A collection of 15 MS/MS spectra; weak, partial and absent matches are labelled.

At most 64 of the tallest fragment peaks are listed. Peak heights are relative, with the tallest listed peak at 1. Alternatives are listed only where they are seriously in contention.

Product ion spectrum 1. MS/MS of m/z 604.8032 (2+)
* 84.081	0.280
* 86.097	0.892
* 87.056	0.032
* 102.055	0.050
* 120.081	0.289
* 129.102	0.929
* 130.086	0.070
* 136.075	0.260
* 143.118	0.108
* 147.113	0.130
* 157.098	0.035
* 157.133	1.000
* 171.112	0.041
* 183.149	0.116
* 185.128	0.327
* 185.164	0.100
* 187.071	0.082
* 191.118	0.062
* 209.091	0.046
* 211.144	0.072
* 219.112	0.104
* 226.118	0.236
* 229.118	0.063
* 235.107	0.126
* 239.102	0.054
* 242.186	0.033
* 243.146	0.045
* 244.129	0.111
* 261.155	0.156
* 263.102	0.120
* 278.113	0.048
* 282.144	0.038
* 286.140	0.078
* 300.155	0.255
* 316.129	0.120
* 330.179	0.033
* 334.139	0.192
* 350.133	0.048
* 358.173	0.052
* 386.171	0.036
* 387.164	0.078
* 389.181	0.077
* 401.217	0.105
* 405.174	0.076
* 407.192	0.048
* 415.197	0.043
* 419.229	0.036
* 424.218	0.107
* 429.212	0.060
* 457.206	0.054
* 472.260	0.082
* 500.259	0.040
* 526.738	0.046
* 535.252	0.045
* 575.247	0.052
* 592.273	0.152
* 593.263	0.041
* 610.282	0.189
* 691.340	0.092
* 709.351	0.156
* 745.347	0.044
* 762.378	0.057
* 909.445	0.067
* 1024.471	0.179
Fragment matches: 147.113 -> y1 +K, 261.155 -> y2 +N, 424.218 -> y3 +Y, 535.252 -> y4 +E(-18.01), 592.273 -> y5 +G, 691.340 -> y6 +V, 762.378 -> y7 +A, 909.445 -> y8 +F, 1024.471 -> y9 +D, 185.128 -> b2 +AL, 300.155 -> b3 +D, 129.102 -> y1-H2O, 130.086 -> y1-NH3, 243.146 -> y2-H2O, 244.129 -> y2-NH3, 407.192 -> y3-NH3, 575.247 -> y5-NH3, 745.347 -> y7-NH3, 282.144 -> b3-H2O, 429.212 -> b4-H2O, 157.133 -> a2, 143.118 -> internal-AV-CO, 157.098 -> internal-VG, 171.112 -> internal-AV, 191.118 -> internal-FA-CO, 219.112 -> internal-FA, 229.118 -> internal-LD, 235.107 -> internal-DF-CO, 263.102 -> internal-DF, 278.113 -> internal-YN, 334.139 -> internal-DFA, 84.081 -> imm(K-NH3), 86.097 -> imm(L/I), 87.056 -> imm(N), 120.081 -> imm(F), 136.075 -> imm(Y)
Candidate peptides:
  ALDFAVGE(-18.01)YNK [80%]

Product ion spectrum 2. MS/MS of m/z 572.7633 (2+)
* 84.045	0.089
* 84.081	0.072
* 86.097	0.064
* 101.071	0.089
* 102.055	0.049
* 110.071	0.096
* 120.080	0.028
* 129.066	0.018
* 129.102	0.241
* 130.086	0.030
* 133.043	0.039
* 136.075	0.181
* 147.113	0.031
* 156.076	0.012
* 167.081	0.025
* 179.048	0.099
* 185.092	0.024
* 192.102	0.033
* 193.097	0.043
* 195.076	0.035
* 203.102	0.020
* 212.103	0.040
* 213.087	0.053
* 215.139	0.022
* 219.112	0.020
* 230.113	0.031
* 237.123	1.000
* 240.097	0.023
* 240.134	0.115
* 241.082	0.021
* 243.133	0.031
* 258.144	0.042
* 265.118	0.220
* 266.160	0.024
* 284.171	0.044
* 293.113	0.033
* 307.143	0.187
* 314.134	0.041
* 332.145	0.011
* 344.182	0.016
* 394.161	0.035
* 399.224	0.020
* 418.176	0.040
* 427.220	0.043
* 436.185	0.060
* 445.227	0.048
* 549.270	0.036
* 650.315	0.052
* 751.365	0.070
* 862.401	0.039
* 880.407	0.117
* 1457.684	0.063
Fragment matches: 179.048 -> y1 +C(+57.02), 307.143 -> y2 +K, 436.185 -> y3 +E, 549.270 -> y4 +L, 650.315 -> y5 +T, 751.365 -> y6 +T, 880.407 -> y7 +E, 265.118 -> b2 +TY, 394.161 -> b3 +E, 418.176 -> y3-H2O, 862.401 -> y7-H2O, 237.123 -> a2, 185.092 -> internal-TT-H2O, 203.102 -> internal-TT, 215.139 -> internal-TL, 240.134 -> internal-EK-H2O, 243.133 -> internal-LE, 258.144 -> internal-EK, 293.113 -> internal-YE, 314.134 -> internal-ETT-H2O, 332.145 -> internal-ETT, 344.182 -> internal-TLE, 445.227 -> internal-ETTL, 84.045 -> imm(E-H2O), 84.081 -> imm(K-NH3), 86.097 -> imm(L/I), 102.055 -> imm(E), 133.043 -> imm(C(cam)), 136.075 -> imm(Y)
Candidate peptides:
  TYETTLEKC(+57.02) [99%]
Calculated mass: 1143.5118 Da | Mass error: +0.2 ppm | Share of listed intensity explained: 73% | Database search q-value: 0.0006

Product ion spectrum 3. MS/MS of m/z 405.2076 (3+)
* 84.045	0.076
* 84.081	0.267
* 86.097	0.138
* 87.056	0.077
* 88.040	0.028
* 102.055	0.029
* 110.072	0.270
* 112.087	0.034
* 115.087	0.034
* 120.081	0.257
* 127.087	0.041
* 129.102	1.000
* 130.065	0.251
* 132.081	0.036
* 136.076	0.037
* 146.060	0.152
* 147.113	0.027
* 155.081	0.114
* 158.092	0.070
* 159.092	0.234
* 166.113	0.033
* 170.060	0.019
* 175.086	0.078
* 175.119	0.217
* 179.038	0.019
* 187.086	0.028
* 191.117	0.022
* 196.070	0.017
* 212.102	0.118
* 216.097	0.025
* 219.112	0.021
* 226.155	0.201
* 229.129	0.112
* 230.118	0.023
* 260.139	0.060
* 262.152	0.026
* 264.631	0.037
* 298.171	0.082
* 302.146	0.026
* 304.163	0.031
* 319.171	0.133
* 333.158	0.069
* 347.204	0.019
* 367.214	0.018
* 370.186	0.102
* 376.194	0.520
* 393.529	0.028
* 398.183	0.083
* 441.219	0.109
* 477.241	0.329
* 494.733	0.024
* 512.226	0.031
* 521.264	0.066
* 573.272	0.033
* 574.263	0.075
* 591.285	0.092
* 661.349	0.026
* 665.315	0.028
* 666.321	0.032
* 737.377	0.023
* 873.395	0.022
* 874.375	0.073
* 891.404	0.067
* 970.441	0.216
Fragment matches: 175.119 -> y1 +R, 262.152 -> y2 +S, 319.171 -> y3 +G, 376.194 -> y4 +G, 477.241 -> y5 +T, 591.285 -> y6 +N, 891.404 -> y9 +GGW, 494.733 -> y10^2 +P, 226.155 -> b2 +PK, 737.377 -> b7, 158.092 -> y1-NH3, 302.146 -> y3-NH3, 230.118 -> y5-H2O^2, 573.272 -> y6-H2O, 574.263 -> y6-NH3, 873.395 -> y9-H2O, 874.375 -> y9-NH3, 970.441 -> y10-H2O, 212.102 -> internal-PGG, 216.097 -> internal-TGG, 398.183 -> internal-PGGW, 512.226 -> internal-PGGWN, 84.081 -> imm(K-NH3), 87.056 -> imm(N), 112.087 -> imm(R-NH3), 159.092 -> imm(W)
Candidate peptides:
  PKPGGWNTGGSR [99%]
Calculated mass: 1212.6000 Da | Mass error: +0.8 ppm | Share of listed intensity explained: 46% | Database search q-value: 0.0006

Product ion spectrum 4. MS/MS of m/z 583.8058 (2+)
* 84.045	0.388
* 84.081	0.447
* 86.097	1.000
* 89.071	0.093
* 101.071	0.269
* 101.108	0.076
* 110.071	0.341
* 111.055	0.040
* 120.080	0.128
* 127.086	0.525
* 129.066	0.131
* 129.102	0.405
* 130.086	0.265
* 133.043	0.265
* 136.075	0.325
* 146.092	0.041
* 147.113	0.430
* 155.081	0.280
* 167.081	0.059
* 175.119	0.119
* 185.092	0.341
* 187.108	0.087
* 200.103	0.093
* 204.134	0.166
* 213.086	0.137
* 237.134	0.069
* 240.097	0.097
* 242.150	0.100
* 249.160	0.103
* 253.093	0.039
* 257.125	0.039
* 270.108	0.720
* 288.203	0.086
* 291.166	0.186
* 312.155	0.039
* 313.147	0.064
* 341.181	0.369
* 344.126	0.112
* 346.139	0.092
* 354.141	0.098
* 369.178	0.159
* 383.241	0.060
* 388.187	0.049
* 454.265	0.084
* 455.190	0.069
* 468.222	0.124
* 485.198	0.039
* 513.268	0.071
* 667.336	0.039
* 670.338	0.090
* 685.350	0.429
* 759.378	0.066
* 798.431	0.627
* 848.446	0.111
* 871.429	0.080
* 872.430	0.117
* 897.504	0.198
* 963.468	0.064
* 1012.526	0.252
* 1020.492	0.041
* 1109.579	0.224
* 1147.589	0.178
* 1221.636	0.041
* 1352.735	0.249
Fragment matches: none
Candidate peptides: no confident match

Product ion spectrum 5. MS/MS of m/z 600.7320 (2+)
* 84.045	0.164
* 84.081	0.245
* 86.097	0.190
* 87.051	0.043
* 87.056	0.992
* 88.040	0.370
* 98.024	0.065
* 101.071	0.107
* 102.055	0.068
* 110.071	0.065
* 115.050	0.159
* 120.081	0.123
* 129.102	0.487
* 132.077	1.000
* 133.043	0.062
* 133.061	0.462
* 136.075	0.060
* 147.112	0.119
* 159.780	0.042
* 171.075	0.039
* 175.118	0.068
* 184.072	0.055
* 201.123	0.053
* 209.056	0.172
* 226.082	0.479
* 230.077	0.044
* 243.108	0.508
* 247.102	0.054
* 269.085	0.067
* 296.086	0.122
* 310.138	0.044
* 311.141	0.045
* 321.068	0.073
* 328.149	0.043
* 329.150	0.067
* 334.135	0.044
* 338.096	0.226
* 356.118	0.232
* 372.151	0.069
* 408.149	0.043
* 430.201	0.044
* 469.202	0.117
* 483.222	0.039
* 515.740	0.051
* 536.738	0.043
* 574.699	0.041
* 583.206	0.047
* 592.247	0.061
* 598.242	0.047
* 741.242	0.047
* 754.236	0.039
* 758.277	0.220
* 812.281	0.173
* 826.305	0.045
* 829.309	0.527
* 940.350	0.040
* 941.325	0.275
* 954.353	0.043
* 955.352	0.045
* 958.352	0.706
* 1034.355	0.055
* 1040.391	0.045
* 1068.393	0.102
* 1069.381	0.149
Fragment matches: 133.061 -> y1 +N, 247.102 -> y2 +N, 334.135 -> y3 +S, 598.242 -> y5 +E(+21.98)L, 758.277 -> y6 +C(+57.02), 829.309 -> y7 +A, 958.352 -> y8 +E, 243.108 -> b2 +NQ, 372.151 -> b3 +E, 754.236 -> b6 +AC(+57.02)E(+21.98), 954.353 -> b8 +LS, 1068.393 -> b9 +N, 115.050 -> y1-H2O, 230.077 -> y2-NH3, 741.242 -> y6-NH3, 812.281 -> y7-NH3, 940.350 -> y8-H2O, 941.325 -> y8-NH3, 1069.381 -> y9-NH3, 226.082 -> b2-NH3, 87.056 -> a1, 201.123 -> internal-LS, 84.045 -> imm(E-H2O), 86.097 -> imm(L/I), 101.071 -> imm(Q), 102.055 -> imm(E), 133.043 -> imm(C(cam)), 955.352 -> b8 M+1
Candidate peptides:
  NQEAC(+57.02)ELSNN, carrying a sodium ion in place of a proton (+21.982 Da) at an undetermined site [90%]

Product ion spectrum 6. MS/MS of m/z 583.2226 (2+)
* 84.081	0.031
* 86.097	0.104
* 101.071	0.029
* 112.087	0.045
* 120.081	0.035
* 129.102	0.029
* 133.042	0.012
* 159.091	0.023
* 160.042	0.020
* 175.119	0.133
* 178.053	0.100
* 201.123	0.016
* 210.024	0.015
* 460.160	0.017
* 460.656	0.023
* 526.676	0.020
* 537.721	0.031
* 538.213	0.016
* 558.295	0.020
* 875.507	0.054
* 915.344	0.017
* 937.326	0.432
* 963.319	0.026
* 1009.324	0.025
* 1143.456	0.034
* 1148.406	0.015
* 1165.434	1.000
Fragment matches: 175.119 -> y1 +R, 937.326 -> y6, 526.676 -> y7^2 +D, 460.160 -> y6-H2O^2, 460.656 -> y6-NH3^2, 201.123 -> a2, 1165.434 -> precursor, 86.097 -> imm(L/I), 101.071 -> imm(Q), 112.087 -> imm(R-NH3), 133.042 -> imm(C(cam))
Candidate peptides:
  LDQC(+57.02)YC(+57.02)ER + a sodium ion in place of a proton (+21.982 Da) (site open) [40%]

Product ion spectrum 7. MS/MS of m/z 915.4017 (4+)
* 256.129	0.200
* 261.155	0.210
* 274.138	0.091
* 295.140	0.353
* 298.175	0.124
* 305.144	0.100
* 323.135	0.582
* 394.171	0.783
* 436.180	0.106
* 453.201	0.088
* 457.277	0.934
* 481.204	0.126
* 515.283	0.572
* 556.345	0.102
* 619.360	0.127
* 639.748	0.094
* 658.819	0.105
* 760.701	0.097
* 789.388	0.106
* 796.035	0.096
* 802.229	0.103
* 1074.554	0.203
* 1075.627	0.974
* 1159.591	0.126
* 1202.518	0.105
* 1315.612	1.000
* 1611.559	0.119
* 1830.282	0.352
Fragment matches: none
Candidate peptides: unassigned

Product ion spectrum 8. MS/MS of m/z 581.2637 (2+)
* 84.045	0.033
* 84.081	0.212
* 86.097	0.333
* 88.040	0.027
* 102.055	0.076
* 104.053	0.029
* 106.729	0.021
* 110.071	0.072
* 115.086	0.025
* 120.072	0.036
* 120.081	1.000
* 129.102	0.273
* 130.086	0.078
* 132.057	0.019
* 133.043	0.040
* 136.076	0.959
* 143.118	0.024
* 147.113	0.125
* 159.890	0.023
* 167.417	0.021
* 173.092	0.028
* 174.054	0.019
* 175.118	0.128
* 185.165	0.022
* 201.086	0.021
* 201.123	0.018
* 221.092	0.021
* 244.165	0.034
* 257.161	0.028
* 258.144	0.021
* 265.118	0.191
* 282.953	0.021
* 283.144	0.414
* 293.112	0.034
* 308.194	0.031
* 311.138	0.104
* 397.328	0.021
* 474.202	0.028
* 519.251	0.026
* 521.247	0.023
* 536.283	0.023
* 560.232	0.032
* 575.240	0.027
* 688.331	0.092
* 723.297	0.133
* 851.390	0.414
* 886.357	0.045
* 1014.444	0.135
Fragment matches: 147.113 -> y1 +K, 575.240 -> y4 +YNE(+21.98), 688.331 -> y5 +I, 851.390 -> y6 +Y, 1014.444 -> y7 +Y, 311.138 -> b2 +FY, 474.202 -> b3 +Y, 129.102 -> y1-H2O, 130.086 -> y1-NH3, 283.144 -> a2, 84.081 -> imm(K-NH3), 86.097 -> imm(L/I), 120.081 -> imm(F), 136.076 -> imm(Y)
Candidate peptides:
  FYYIYNEK plus a sodium ion in place of a proton (+21.982 Da), site not determined [90%]

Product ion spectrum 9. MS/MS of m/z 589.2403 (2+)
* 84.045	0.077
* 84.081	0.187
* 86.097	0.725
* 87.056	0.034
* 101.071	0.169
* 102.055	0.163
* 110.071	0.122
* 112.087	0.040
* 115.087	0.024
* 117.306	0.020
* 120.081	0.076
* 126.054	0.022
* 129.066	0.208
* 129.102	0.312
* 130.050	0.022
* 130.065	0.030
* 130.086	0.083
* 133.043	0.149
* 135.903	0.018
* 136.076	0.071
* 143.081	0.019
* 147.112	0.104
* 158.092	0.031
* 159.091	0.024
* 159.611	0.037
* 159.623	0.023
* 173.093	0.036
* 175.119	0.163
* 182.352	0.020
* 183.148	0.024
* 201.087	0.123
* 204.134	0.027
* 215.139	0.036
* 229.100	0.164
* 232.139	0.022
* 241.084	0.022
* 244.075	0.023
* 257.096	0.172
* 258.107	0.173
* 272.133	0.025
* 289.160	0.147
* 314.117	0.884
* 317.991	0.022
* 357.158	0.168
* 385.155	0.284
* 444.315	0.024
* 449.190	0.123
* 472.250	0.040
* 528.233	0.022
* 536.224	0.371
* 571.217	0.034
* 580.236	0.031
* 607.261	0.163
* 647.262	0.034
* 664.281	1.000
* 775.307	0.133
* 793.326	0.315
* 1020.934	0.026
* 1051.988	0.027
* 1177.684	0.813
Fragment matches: 175.119 -> y1 +R, 232.139 -> y2 +G, 289.160 -> y3 +G, 449.190 -> y4 +C(+57.02), 536.224 -> y5 +S, 607.261 -> y6 +A, 664.281 -> y7 +G, 793.326 -> y8 +E, 257.096 -> b2 +C(+39.99)L, 314.117 -> b3 +G, 385.155 -> b4 +A, 571.217 -> b6 +EG, 158.092 -> y1-NH3, 272.133 -> y3-NH3, 647.262 -> y7-NH3, 775.307 -> y8-H2O, 229.100 -> a2, 357.158 -> a4, 580.236 -> precursor-H2O^2, 101.071 -> internal-GA-CO, 129.066 -> internal-GA, 173.093 -> internal-AE-CO, 201.087 -> internal-AE, 258.107 -> internal-GAE, 84.045 -> imm(E-H2O), 86.097 -> imm(L/I), 102.055 -> imm(E), 112.087 -> imm(R-NH3), 133.043 -> imm(C(cam))
Candidate peptides:
  C(+39.99)LGAEGASC(+57.02)GGR [75%]

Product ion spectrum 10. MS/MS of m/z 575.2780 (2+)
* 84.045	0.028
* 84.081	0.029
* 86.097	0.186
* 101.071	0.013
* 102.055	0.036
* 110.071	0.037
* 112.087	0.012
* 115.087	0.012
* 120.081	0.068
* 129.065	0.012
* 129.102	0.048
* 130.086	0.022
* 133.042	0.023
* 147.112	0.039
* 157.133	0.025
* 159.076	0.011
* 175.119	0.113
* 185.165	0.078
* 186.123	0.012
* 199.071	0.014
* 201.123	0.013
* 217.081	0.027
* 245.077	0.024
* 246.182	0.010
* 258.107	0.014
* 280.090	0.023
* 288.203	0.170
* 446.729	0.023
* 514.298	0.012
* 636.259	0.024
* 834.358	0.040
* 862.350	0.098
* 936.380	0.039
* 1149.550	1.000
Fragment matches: 175.119 -> y1 +R, 288.203 -> y2 +L, 514.298 -> y4 +PE, 129.065 -> b2 +AG, 280.090 -> b3 +E(+21.98), 636.259 -> b6 +VQE, 862.350 -> b8 +PE, 101.071 -> a2, 834.358 -> a8, 1149.550 -> precursor, 84.045 -> imm(E-H2O), 86.097 -> imm(L/I), 102.055 -> imm(E), 112.087 -> imm(R-NH3)
Candidate peptides:
  AGEVQEPELR with a sodium ion in place of a proton (+21.982 Da); the site is not settled [90%]

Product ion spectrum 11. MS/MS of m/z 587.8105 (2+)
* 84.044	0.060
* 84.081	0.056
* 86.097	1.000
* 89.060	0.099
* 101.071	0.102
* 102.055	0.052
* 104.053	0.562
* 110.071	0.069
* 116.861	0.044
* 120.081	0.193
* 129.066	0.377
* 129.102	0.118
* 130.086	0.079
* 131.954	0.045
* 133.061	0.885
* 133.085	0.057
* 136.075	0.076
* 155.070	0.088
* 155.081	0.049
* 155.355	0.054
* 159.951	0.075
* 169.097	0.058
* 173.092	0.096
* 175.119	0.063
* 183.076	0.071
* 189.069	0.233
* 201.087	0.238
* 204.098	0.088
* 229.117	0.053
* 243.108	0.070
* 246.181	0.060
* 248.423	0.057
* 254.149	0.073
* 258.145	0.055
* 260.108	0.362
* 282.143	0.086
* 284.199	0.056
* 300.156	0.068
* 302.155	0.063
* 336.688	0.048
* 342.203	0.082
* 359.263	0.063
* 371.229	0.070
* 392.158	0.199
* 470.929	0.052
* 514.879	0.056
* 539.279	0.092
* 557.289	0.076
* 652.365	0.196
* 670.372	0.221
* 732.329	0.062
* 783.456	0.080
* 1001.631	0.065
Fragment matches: 133.061 -> y2 +GG, 204.098 -> y3 +A, 392.158 -> y5 +MG, 201.087 -> b2 +EA, 300.156 -> b3 +V, 557.289 -> b6 +SGL, 670.372 -> b7 +L, 783.456 -> b8 +I, 243.108 -> y4-H2O, 183.076 -> b2-H2O, 282.143 -> b3-H2O, 539.279 -> b6-H2O, 652.365 -> b7-H2O, 102.055 -> a1, 173.092 -> a2, 101.071 -> internal-GA-CO, 129.066 -> internal-GA, 189.069 -> internal-MG, 258.145 -> internal-AVS, 260.108 -> internal-MGA, 302.155 -> internal-IMG, 371.229 -> internal-SGLL, 84.044 -> imm(E-H2O), 86.097 -> imm(L/I), 104.053 -> imm(M)
Candidate peptides:
  EAVSGLLIMGAGG [99%]
Calculated mass: 1173.6064 Da | Mass error: +0.1 ppm | Share of listed intensity explained: 73% | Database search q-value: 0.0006

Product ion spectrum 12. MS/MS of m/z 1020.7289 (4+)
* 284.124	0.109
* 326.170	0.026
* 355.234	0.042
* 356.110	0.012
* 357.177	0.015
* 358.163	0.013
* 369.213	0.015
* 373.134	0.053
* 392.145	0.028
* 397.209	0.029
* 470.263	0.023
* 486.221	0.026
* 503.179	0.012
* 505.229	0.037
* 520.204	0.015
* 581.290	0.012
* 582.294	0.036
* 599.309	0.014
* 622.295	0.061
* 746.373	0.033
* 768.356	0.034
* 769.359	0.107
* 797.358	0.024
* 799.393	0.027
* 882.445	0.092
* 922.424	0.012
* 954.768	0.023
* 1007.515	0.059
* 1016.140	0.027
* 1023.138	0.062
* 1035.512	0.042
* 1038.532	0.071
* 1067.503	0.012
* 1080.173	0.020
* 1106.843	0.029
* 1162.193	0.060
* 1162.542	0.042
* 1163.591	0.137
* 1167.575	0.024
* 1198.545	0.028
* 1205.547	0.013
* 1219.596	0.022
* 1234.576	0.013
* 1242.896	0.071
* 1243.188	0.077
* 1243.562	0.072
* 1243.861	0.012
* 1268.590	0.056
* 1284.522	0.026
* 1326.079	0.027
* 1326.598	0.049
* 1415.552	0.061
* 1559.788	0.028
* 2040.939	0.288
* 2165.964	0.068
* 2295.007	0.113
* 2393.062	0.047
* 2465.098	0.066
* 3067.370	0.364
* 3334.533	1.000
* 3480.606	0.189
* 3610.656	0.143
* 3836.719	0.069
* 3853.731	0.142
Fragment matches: none
Candidate peptides: no peptide assigned

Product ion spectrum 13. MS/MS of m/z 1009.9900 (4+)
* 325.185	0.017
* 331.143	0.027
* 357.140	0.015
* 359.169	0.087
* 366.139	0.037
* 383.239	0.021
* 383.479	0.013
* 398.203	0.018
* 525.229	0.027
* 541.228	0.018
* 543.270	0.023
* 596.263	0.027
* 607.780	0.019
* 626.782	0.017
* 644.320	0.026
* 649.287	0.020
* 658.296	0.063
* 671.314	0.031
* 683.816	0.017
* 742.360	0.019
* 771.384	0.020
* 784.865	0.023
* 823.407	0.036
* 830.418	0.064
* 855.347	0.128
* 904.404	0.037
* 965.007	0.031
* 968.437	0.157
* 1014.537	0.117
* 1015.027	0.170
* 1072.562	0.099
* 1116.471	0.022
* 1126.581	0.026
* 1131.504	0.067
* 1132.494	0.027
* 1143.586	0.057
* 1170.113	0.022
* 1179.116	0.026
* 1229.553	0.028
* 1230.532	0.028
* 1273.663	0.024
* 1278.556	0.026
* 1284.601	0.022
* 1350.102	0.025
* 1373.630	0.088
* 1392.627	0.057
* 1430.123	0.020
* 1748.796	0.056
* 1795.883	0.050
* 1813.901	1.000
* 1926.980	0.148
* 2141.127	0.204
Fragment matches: 383.239 -> y3 +HVK, 543.270 -> y4 +C(+57.02), 644.320 -> y5 +T, 830.418 -> y7 +SV, 1072.562 -> y9 +GK(+57.02), 1143.586 -> y10 +A, 823.407 -> y14^2, 1813.901 -> y16 +PA, 1926.980 -> y17 +L, 1014.537 -> y18^2 +T, 2141.127 -> y19 +L, 359.169 -> b3 +NFP, 671.314 -> b6 +PSQ, 1116.471 -> b11, 1229.553 -> b12 +L, 1392.627 -> b13 +Y, 1126.581 -> y10-NH3, 1795.883 -> y16-H2O, 1170.113 -> y21-NH3^2, 398.203 -> internal-PATQ, 525.229 -> internal-PPSQD, 596.263 -> internal-PPSQDA
Candidate peptides:
  NFPPSQDASGDLYTTSSQLTLPATQC(+57.02)LAGK(+57.02)SVTC(+57.02)HVK [40%]

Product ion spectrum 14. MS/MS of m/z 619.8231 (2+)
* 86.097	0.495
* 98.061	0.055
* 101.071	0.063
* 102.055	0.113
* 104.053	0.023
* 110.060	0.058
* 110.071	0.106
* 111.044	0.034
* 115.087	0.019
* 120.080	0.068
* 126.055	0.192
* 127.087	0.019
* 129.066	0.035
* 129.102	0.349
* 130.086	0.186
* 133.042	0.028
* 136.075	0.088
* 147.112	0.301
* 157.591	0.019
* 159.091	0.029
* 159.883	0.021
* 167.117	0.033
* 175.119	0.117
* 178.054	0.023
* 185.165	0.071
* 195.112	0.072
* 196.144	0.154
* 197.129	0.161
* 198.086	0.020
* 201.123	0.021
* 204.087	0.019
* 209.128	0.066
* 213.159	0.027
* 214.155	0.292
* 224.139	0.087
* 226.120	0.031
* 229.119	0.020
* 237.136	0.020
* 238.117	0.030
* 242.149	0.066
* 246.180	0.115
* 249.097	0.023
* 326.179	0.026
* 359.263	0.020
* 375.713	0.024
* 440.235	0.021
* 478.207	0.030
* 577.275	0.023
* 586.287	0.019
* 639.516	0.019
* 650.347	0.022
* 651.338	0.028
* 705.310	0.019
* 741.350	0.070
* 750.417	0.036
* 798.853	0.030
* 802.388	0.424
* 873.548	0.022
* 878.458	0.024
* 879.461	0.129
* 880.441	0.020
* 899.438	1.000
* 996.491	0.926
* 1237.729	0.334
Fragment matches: 175.119 -> y1 +R, 478.207 -> y4 +GMD, 577.275 -> y5 +V, 802.388 -> y7 +PQ, 899.438 -> y8 +P, 996.491 -> y9 +P, 242.149 -> b2 +QL, 224.139 -> b2-H2O, 101.071 -> a1, 214.155 -> a2, 167.117 -> internal-PP-CO, 195.112 -> internal-PP, 226.120 -> internal-PQ, 86.097 -> imm(L/I), 104.053 -> imm(M)
Candidate peptides:
  QLPPPQVGMDR isolated at M+1 [99%]
Calculated mass: 1236.6285 Da | Share of listed intensity explained: 52% | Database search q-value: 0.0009

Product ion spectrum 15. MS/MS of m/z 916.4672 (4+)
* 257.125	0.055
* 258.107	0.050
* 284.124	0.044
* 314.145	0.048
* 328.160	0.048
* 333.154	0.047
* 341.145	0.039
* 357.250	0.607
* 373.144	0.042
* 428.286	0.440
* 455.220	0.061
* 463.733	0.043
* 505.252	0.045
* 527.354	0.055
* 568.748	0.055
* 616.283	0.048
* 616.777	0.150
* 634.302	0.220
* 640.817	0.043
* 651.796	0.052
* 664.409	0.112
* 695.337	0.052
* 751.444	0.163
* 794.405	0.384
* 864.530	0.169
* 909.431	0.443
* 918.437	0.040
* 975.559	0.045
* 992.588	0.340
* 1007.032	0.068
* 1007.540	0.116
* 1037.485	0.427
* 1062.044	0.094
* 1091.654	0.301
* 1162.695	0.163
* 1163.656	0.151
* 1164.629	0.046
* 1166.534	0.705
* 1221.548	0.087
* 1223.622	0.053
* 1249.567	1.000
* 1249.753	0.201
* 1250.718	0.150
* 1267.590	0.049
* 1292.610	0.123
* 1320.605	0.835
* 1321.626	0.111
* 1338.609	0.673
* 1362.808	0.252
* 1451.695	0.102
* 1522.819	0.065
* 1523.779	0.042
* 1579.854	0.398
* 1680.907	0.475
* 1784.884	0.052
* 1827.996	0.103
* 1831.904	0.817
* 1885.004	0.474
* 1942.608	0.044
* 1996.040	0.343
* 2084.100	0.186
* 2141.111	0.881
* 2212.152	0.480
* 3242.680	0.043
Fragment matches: none
Candidate peptides: no reliable match

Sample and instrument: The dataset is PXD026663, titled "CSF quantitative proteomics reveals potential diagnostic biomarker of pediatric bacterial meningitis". The sample comes from Homo sapiens. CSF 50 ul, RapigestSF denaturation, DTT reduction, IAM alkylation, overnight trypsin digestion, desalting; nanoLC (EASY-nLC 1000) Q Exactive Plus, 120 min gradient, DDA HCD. Digested with trypsin. The software merged each recognised isotope cluster into one peak at charge 1.